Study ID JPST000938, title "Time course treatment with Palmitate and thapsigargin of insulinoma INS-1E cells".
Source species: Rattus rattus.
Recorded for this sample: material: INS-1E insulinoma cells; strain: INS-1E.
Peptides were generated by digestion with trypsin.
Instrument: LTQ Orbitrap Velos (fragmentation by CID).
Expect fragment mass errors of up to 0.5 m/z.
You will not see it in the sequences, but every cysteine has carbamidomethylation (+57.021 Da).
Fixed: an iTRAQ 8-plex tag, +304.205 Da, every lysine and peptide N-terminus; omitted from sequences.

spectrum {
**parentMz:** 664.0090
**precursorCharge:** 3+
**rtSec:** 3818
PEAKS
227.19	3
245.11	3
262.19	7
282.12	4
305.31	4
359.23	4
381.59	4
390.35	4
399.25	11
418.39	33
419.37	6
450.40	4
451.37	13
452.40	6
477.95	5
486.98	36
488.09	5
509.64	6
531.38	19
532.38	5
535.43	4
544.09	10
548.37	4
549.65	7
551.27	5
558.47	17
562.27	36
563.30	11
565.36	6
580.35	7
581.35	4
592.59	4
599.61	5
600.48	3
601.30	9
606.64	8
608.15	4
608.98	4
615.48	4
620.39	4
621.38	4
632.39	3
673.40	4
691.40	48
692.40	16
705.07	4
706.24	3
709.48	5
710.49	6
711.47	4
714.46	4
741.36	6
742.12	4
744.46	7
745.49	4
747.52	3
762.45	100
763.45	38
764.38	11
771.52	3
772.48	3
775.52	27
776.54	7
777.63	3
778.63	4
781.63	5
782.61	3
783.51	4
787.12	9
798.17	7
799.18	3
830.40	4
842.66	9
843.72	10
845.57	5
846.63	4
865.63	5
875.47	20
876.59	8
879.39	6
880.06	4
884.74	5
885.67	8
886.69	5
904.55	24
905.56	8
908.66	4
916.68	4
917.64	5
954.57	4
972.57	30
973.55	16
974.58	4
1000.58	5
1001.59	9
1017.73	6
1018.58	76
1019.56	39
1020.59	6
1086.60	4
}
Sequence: ILEDENPLAEYHSR
Match confidence: high, 99%
Chemical formula: C80[13C]7H136N23[15N]O29; Error: -2.9 ppm; Backbone bonds with an ion: 11 of 13; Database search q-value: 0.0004; Neutral mass: 1989.005 Da
Fragment ions: 262.19: y2, 399.25: y3, 562.27: y4, 691.40: y5, 762.45: y6, 875.47: y7, 972.57: y8, 486.98: y8²⁺, 1086.60: y9, 544.09: y9²⁺, 787.12: y13²⁺, 418.39: b1, 531.38: b2, 775.52: b4, 904.55: b5, 1018.58: b6, 558.47: b7²⁺, 673.40: y5-H2O, 1000.58: b6-H2O, 1001.59: b6-NH3, 390.35: a1, 419.37: b1 iso1, 532.38: b2 iso1, 563.30: y4 iso1, 692.40: y5 iso1, 763.45: y6 iso1, 776.54: b4 iso1, 905.56: b5 iso1, 973.55: y8 iso1, 1019.56: b6 iso1